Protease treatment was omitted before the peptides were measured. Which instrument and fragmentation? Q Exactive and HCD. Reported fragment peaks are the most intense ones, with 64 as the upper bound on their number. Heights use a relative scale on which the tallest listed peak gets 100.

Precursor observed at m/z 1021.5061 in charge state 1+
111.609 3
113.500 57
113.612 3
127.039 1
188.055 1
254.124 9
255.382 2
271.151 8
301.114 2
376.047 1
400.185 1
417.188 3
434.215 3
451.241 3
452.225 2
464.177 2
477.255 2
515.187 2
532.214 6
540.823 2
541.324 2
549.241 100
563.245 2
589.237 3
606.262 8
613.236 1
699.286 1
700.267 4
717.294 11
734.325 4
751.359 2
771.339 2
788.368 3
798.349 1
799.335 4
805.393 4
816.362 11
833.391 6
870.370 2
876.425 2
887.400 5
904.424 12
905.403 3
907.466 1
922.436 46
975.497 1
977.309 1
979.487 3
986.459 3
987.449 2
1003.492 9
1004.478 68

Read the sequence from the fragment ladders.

At charge 1+, a precursor m/z of 1021.5061 gives a neutral mass of 1020.499 Da.

b ladder from the N-terminus, baseline proton = 1.007:
b2 271.151: +270.144 = possibly N + R (order not shown)
b3 434.215: +163.064 = Y
b4 549.241: +115.026 = D
b5 606.262: +57.021 = G
b6 734.325: +128.063 = Q
b7 833.391: +99.066 = V
b8 904.424: +71.033 = A
Remainder from the last b ion to MH+ minus water: 99.07 = V

These steps get as far as <gap 270.144>YDGQVAV, leaving the gaps open.

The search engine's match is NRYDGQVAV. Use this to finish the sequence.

270.144 = NR (calculated 270.144)
The whole peptide comes to 1020.499 Da, against 1020.499 measured.

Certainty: almost certain, 99%
Labelled peaks:
b2: 271.15
DGQ internal: 301.11
DGQV internal: 400.19
b3: 434.22
YDGQ internal: 464.18
b4-NH3: 532.21
b4: 549.24
b5-NH3: 589.24
b5: 606.26
b6-NH3: 717.29
b6: 734.33
y7: 751.36
a7: 805.39
b7-NH3: 816.36
b7: 833.39
a8: 876.43
b8-NH3: 887.40
b8: 904.42
y8: 907.47
precursor-H2O: 1003.49
precursor-NH3: 1004.48